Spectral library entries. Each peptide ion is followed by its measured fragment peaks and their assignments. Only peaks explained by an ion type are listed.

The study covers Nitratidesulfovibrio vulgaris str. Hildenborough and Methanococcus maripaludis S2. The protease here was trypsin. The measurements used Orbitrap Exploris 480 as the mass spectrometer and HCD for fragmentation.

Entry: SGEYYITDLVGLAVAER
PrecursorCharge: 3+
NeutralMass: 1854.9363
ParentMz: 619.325
data:
- [102.06, 5, "E immonium"]
- [129.10, 14, "internal VG-28"]
- [136.08, 17, "Y immonium"]
- [143.12, 10, "internal GL-28"]
- [145.06, 5, "b2"]
- [157.10, 6, "internal VG"]
- [171.11, 6, "internal GL"]
- [175.12, 14, "y1"]
- [185.13, 4, "internal LA"]
- [217.08, 7, "internal TD"]
- [229.12, 4, "internal DL"]
- [242.15, 5, "internal GLA"]
- [270.18, 3, "internal LVG"]
- [274.10, 10, "b3"]
- [299.14, 3, "internal YY-28"]
- [304.16, 5, "y2"]
- [327.13, 6, "internal YY"]
- [375.20, 19, "y3"]
- [409.17, 4, "a4"]
- [419.16, 3, "b4-18"]
- [437.17, 12, "b4"]
- [474.27, 35, "y4"]
- [545.31, 58, "y5"]
- [572.24, 4, "a5"]
- [600.23, 12, "b5"]
- [658.39, 14, "y6"]
- [685.32, 4, "a6"]
- [713.31, 12, "b6"]
- [715.41, 100, "y7"]
- [911.39, 6, "b8-18"]
- [929.39, 18, "b8"]
- [1143.64, 5, "y11"]
ID confidence: 99%

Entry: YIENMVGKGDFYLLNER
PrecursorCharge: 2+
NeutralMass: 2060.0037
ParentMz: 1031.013
data:
- [136.08, 8, "Y immonium"]
- [175.12, 43, "y1"]
- [249.16, 9, "a2"]
- [304.16, 56, "y2"]
- [651.29, 11, "b5"]
- [822.42, 63, "b14(2+)"]
- [828.42, 11, "y14(2+)"]
- [892.94, 16, "y15(2+)"]
- [992.50, 11, "b9"]
- [1022.01, 88, "prec-18(2+)"]
- [1022.50, 100, "prec-17(2+)"]
- [1069.54, 9, "y8"]
- [1126.56, 31, "y9"]
- [1254.65, 8, "y10"]
- [1410.75, 15, "y12"]
- [1757.87, 13, "b15"]
- [1886.93, 9, "b16"]
ID confidence: 99%

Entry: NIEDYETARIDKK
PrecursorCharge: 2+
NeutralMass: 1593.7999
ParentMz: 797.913
data:
- [129.10, 27, "y1-18"]
- [130.09, 7, "y1-17"]
- [147.11, 23, "y1"]
- [200.14, 100, "a2"]
- [228.14, 44, "b2"]
- [257.20, 6, "y2-18"]
- [275.21, 52, "y2"]
- [357.18, 12, "b3"]
- [472.20, 15, "b4"]
- [562.31, 12, "y9(2+)"]
- [619.83, 9, "y10(2+)"]
- [659.42, 8, "y5"]
- [675.34, 9, "y11-18(2+)"]
- [684.35, 30, "y11(2+)"]
- [730.46, 7, "y6"]
- [740.89, 15, "y12(2+)"]
- [788.91, 45, "prec-18(2+)"]
- [789.40, 61, "prec-17(2+)"]
- [831.51, 23, "y7"]
- [960.55, 25, "y8"]
- [1123.62, 30, "y9"]
- [1205.58, 6, "b10"]
- [1220.62, 5, "y10-18"]
- [1238.64, 46, "y10"]
- [1303.59, 6, "b11-17"]
- [1320.62, 59, "b11"]
- [1349.69, 11, "y11-18"]
- [1350.67, 7, "y11-17"]
- [1367.69, 65, "y11"]
- [1448.71, 14, "b12"]
ID confidence: 99%

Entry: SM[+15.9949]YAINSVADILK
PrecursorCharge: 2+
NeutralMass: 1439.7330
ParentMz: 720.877
data:
- [129.10, 90, "y1-18"]
- [130.09, 9, "y1-17"]
- [136.08, 43, "Y immonium"]
- [147.11, 22, "y1"]
- [171.08, 17, "b2-64"]
- [235.08, 100, "b2"]
- [235.11, 11, "internal YA"]
- [260.20, 18, "y2"]
- [373.28, 13, "y3"]
- [398.14, 74, "b3"]
- [469.18, 48, "b4"]
- [488.31, 13, "y4"]
- [559.35, 25, "y5"]
- [658.42, 12, "y6"]
- [688.88, 15, "prec-64(2+)"]
- [711.86, 14, "prec-18(2+)"]
- [745.45, 29, "y7"]
- [842.46, 10, "y8-17"]
- [859.49, 91, "y8"]
- [972.57, 76, "y9"]
- [1043.61, 57, "y10"]
- [1206.68, 81, "y11"]
ID confidence: 99%

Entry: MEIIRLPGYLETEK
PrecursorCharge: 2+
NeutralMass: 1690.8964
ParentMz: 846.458
data:
- [102.06, 15, "E immonium"]
- [104.05, 29, "M immonium"]
- [129.10, 100, "y1-18"]
- [130.09, 27, "y1-17"]
- [136.08, 22, "Y immonium"]
- [147.11, 69, "y1"]
- [258.15, 29, "y2-18"]
- [261.09, 40, "b2"]
- [276.16, 32, "y2"]
- [374.18, 23, "b3"]
- [377.20, 71, "y3"]
- [488.23, 14, "y4-18"]
- [506.25, 27, "y4"]
- [537.30, 18, "b9(2+)"]
- [593.84, 13, "b10(2+)"]
- [619.34, 20, "y5"]
- [643.37, 34, "b5"]
- [658.36, 15, "b11(2+)"]
- [716.41, 37, "y12(2+)"]
- [756.45, 52, "b6"]
- [837.46, 80, "prec-18(2+)"]
- [910.53, 15, "b8"]
- [936.47, 54, "y8"]
- [1049.55, 16, "y9"]
- [1073.59, 60, "b9"]
- [1158.68, 20, "a10"]
- [1186.67, 52, "b10"]
- [1287.72, 18, "a11"]
- [1315.71, 74, "b11"]
- [1416.76, 29, "b12"]
- [1545.80, 39, "b13"]
ID confidence: 99%

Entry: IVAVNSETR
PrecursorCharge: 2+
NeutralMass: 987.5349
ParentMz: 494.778
data:
- [102.06, 3, "E immonium"]
- [143.12, 5, "internal VA-28"]
- [171.11, 3, "internal VA"]
- [175.12, 3, "y1"]
- [185.17, 43, "a2"]
- [213.16, 21, "b2"]
- [276.17, 5, "y2"]
- [284.20, 9, "b3"]
- [405.21, 1, "y3"]
- [492.24, 6, "y4"]
- [589.26, 3, "y5-17"]
- [606.29, 27, "y5"]
- [705.36, 19, "y6"]
- [759.37, 2, "y7-17"]
- [776.39, 100, "y7"]
- [875.46, 14, "y8"]
ID confidence: 99%